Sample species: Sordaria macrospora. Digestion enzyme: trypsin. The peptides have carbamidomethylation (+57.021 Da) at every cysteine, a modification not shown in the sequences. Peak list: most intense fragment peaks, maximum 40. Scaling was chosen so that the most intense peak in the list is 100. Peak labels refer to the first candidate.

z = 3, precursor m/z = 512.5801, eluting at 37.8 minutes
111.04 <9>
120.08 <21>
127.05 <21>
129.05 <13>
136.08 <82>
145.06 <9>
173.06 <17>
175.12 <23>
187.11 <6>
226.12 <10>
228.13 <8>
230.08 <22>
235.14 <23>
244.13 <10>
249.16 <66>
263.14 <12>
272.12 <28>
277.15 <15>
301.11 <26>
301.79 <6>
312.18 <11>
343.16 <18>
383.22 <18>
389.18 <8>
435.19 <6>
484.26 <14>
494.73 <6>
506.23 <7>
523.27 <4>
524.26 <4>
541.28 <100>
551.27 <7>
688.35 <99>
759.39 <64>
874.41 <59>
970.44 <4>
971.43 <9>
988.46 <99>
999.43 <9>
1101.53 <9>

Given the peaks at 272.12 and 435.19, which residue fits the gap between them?
Measured gap 163.07 versus residue mass 163.06: a match to tyrosine (Y).

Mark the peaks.
y1 +R 175.12 | y2 +H 312.18 | y3 +A 383.22 | y4 +T 484.26 | y5 +G 541.28 | y6 +F 688.35 | y7 +A 759.39 | y8 +D 874.41 | y9 +N 988.46 | y9^2 494.73 | y10^2 +I 551.27 | b2 +GD 173.06 | b3 +V 272.12 | b4 +Y 435.19 | y5-18 523.27 | y5-17 524.26 | y9-18 970.44 | y9-17 971.43 | a2 145.06 | a3 244.13 | internal IN 228.13 | internal ND 230.08 | internal VY-28 235.14 | internal YI-28 249.16 | internal VY 263.14 | internal YI 277.15 | internal NDA 301.11 | internal IND 343.16 | F immonium 120.08 | Y immonium 136.08

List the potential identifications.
{"GDVYINDAFGTAHR": 0.99}

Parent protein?
Phosphoglycerate kinase (SMACR_03048, A0A8S8ZW14), residues 158 to 171.

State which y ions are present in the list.
y1, y2, y3, y4, y5, y6, y7, y8, y9 and y10.

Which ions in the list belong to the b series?
b2, b3 and b4.

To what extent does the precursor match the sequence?
Compared with the calculated m/z (512.5794), the error amounts to +1.3 ppm.